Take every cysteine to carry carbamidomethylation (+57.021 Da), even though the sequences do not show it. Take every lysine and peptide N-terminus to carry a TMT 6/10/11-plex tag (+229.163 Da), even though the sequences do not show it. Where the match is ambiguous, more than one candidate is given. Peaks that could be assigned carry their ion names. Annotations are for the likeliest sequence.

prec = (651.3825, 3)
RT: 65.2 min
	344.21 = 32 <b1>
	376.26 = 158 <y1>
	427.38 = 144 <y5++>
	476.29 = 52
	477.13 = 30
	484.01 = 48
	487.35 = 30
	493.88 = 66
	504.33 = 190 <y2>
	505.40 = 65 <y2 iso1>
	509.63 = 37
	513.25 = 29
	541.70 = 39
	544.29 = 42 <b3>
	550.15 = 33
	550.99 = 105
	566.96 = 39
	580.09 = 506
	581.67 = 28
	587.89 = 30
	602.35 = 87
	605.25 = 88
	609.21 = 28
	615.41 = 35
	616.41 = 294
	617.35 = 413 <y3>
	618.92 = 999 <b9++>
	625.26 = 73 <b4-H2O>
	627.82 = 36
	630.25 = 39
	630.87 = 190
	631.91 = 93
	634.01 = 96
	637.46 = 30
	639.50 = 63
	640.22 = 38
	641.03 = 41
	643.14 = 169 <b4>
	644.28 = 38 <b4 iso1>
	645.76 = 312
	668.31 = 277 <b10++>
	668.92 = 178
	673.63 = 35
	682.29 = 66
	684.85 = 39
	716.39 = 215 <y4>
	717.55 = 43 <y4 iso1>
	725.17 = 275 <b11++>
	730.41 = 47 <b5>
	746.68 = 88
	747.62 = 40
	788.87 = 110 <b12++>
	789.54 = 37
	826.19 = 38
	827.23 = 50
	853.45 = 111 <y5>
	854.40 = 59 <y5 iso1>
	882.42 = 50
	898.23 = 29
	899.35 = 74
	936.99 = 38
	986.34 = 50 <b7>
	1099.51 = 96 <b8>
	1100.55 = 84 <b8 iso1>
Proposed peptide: NEAVSQQIHVLQK, secure
Modified residues: only the fixed ones; Molecular formula: C80[13C]8H148N22[15N]2O25; Monoisotopic mass: 1951.1257 Da; Error: +0.0 ppm; Matched intensity: 53%; Bonds covered: 10 of 12; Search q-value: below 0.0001; Source protein: Ectopic P granules protein 5 homolog (Epg5, Q80TA9); Location: 1603-1615; Precursor neutral mass: 1951.126 Da

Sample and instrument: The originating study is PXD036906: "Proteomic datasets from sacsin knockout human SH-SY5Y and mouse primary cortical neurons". Derived from Mus musculus. The protease here was trypsin. The spectra were recorded with CID fragmentation. Expect fragment mass errors of up to 0.5 m/z.